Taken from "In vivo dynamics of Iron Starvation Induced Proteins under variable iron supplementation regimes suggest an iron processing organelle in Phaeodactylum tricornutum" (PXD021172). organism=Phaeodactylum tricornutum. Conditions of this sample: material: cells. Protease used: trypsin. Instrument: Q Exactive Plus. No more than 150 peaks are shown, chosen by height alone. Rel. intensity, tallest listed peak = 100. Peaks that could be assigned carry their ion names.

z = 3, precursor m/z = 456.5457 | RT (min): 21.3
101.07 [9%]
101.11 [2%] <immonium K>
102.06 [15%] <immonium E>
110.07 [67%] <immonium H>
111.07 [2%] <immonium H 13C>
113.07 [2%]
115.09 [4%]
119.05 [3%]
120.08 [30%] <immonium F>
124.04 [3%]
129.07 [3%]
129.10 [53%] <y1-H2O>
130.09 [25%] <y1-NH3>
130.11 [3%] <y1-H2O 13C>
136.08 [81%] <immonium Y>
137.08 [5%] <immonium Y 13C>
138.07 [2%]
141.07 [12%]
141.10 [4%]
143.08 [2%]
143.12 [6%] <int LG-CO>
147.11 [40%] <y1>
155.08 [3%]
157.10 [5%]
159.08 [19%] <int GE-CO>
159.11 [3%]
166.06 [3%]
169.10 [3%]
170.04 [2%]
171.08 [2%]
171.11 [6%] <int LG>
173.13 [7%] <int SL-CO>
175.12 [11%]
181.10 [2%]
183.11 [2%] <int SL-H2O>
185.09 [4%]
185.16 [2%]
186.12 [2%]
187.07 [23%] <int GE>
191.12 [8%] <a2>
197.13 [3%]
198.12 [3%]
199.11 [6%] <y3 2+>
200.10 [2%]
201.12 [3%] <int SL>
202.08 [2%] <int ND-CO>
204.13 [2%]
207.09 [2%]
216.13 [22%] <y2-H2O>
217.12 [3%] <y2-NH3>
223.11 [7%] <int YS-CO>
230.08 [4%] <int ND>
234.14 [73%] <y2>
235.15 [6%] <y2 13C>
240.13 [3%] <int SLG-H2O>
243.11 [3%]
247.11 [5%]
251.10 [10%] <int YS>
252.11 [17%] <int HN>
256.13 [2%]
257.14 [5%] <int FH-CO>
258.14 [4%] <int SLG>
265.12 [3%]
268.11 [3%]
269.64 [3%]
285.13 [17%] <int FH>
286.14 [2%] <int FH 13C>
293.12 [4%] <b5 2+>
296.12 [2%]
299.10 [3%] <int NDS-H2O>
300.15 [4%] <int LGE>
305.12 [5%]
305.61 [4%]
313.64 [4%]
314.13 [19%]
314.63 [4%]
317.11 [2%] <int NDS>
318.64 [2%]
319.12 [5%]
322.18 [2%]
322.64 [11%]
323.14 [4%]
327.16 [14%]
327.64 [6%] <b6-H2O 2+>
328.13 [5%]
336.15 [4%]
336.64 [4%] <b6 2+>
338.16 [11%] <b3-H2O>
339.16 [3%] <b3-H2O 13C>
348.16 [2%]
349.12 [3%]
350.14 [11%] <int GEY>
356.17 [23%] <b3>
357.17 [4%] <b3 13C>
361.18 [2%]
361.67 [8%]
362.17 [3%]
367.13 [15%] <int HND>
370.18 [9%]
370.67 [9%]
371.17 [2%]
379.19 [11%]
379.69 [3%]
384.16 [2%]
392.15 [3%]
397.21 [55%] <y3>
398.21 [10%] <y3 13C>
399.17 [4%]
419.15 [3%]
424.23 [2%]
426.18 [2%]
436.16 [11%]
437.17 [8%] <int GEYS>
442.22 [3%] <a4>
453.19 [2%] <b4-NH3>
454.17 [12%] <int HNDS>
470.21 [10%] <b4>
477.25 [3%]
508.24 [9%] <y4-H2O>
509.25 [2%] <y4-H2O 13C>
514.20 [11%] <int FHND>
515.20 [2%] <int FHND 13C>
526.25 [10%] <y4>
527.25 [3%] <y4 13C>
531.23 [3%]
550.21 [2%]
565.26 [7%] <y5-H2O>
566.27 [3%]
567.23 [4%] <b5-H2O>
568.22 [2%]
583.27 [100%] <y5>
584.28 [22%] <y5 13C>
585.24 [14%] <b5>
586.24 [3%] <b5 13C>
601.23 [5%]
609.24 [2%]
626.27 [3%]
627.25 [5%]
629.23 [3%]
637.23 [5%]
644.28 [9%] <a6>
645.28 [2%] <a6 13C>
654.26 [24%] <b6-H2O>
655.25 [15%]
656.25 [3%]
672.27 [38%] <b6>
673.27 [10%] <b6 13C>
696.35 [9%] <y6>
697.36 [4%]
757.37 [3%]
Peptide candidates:
1. AFHNDSLGEYSK [firm, 99%]
Modified residues: none
Molecular formula: C60H86N16O21
Calculated monoisotopic mass: 1366.6153 Da
Matched intensity: 75%
Organism: Phaeodactylum tricornutum
Precursor neutral mass: 1366.615 Da